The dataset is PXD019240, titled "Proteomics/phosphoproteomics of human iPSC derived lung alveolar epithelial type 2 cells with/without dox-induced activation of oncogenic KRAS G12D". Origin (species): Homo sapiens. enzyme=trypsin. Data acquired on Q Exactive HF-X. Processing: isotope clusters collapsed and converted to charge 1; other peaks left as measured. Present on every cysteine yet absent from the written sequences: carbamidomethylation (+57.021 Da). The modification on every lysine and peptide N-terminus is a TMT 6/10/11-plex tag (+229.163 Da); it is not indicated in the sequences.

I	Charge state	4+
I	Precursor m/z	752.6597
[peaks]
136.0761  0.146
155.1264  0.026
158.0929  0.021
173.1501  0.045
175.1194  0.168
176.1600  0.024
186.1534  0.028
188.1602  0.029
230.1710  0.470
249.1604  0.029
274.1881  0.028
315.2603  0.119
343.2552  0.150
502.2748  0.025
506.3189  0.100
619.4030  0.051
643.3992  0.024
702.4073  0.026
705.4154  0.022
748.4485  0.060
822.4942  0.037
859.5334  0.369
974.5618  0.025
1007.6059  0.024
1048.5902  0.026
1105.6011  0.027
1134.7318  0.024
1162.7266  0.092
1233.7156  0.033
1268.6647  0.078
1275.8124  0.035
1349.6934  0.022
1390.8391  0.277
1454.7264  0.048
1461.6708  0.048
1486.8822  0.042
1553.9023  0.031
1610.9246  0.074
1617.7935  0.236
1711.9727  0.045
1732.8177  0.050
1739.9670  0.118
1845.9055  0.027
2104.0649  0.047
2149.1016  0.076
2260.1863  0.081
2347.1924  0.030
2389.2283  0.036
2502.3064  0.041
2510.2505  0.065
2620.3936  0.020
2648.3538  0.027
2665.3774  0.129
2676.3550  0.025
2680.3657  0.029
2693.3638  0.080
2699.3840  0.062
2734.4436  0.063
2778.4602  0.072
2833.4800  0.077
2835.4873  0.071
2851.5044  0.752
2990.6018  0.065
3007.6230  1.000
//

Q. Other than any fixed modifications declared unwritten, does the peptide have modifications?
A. No modification to report.

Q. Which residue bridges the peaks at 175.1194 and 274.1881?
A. Taking the difference yields 99.0687, in agreement with valine (V), residue mass 99.0684.

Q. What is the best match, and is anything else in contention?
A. IYLEGKIDYGEYMDKNNVR, 99%

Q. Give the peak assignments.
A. 175.1194: y1, 274.1881: y2, 502.2748: y4, 859.5334: y5, 974.5618: y6, 1105.6011: y7, 1268.6647: y8, 1454.7264: y10, 1617.7935: y11, 1732.8177: y12, 1845.9055: y13, 2260.1863: y15, 2389.2283: y16, 2502.3064: y17, 2665.3774: y18, 343.2552: b1, 506.3189: b2, 619.4030: b3, 748.4485: b4, 1162.7266: b6, 1275.8124: b7, 1390.8391: b8, 1553.9023: b9, 1610.9246: b10, 1739.9670: b11, 2149.1016: b14, 2620.3936: b16, 2734.4436: b17, 158.0929: y1-NH3, 2648.3538: y18-NH3, 315.2603: a1, 1134.7318: a6, 1711.9727: a11, 3007.6230: p, 643.3992: GKID internal, 136.0761: immonium Y, 230.1710: intact tag

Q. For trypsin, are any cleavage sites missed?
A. 2 skipped, after K6 and K15.

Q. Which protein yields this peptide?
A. Single-stranded DNA-binding protein, mitochondrial (SSBP1, Q04837), residues 108 to 126.